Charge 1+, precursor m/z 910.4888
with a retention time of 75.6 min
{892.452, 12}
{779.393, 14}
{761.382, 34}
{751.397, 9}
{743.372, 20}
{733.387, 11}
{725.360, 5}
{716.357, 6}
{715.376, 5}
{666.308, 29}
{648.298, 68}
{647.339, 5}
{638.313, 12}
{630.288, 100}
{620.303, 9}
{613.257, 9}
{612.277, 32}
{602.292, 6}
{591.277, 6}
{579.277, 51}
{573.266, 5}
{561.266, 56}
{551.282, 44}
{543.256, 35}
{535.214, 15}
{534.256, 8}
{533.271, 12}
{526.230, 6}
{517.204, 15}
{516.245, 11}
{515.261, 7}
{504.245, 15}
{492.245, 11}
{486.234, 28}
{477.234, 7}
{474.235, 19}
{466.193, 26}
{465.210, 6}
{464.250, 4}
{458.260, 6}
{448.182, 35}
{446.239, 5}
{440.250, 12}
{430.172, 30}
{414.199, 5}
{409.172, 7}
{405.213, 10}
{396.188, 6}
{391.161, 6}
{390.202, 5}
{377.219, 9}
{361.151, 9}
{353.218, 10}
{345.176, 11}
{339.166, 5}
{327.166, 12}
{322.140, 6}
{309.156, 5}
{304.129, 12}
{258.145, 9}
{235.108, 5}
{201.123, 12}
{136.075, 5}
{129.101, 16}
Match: SSFSGISIL (favoured, 80%) or GYTSGLSLL (outside chance, 15%)
Marked peaks, assuming the first: int. SGI = 258.145; b3 = 322.140; int. SGIS = 345.176; b4-H2O = 391.161; int. FSGI = 405.213; b4 = 409.172; b5-H2O = 448.182; b5 = 466.193; a6 = 551.282; b6-H2O = 561.266; b6 = 579.277; a7 = 638.313; b7-H2O = 648.298; b7 = 666.308; a8 = 751.397; b8-H2O = 761.382; b8 = 779.393

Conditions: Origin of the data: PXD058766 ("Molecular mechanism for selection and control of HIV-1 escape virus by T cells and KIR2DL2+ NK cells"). The study covers Homo sapiens and Human immunodeficiency virus 1. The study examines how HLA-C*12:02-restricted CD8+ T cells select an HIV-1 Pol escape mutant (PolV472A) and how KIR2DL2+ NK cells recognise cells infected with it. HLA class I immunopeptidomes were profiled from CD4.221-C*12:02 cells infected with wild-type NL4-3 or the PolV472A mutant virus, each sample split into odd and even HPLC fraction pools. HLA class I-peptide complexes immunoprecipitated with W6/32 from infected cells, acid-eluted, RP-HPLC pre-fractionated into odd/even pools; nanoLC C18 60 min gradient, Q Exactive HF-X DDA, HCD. Experimental condition: strain: CD4.221-C*12:02; material: B lymphoblastoid cells; treatment: HIV-1 NL4-3 PolV472A infection; genotype: virus Pol V472A mutant; time: 3 days post infection; extract: HLA class I peptides (W6/32 immunoprecipitation); fraction: even fraction pool. Prep note: protease digestion skipped.